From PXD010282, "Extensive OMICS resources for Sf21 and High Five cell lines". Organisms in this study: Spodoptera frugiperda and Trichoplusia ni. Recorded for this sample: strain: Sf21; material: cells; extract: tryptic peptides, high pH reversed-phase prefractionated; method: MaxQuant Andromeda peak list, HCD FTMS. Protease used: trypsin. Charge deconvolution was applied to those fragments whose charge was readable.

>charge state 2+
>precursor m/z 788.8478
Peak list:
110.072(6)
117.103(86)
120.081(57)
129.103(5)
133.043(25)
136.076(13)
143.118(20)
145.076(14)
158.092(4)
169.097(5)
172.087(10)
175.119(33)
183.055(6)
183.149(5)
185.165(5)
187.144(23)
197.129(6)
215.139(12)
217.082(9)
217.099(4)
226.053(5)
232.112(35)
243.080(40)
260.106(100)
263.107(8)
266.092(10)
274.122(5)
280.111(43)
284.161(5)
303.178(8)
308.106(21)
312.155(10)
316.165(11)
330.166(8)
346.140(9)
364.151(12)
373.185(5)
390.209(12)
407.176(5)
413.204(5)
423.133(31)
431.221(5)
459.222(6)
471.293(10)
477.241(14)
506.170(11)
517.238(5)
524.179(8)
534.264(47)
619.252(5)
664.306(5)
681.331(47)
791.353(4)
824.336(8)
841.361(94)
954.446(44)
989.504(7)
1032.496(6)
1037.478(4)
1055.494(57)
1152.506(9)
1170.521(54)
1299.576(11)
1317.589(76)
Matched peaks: 175.119: y1; 303.178: y2; 390.209: y3; 477.241: y4; 534.264: y5; 681.331: y6; 841.361: y7; 954.446: y8; 1055.494: y9; 1170.521: y10; 1317.589: y11; 260.106: b2; 407.176: b3; 158.092: y1-NH3; 373.185: y3-NH3; 517.238: y5-NH3; 664.306: y6-NH3; 824.336: y7-NH3; 1037.478: y9-H2O; 1152.506: y10-H2O; 1299.576: y11-H2O; 232.112: a2; 187.144: internal-TL-CO; 197.129: internal-TL-H2O; 215.139: internal-TL; 217.082: internal-DT; 274.122: internal-LC[Carbamidomethyl]; 280.111: internal-C[Carbamidomethyl]F-CO; 308.106: internal-C[Carbamidomethyl]F; 312.155: internal-DTL-H2O; 330.166: internal-DTL; 346.140: internal-FDT-H2O; 364.151: internal-FDT; 423.133: internal-C[Carbamidomethyl]FD; 524.179: internal-C[Carbamidomethyl]FDT; 120.081: immonium F; 133.043: immonium C(cam)
Top candidate: VC[Carbamidomethyl]FDTLC[Carbamidomethyl]FGSSQR (prob. 99%)
Mods: carbamidomethylation on C2 and carbamidomethylation on C7; Elemental formula: C66H101N19O22S2; Theoretical neutral mass: 1575.6810 Da; Precursor mass error: +0.0 ppm; Explained intensity: 75%; Bond coverage: 11 of 12; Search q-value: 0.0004; Neutral mass: 1575.681 Da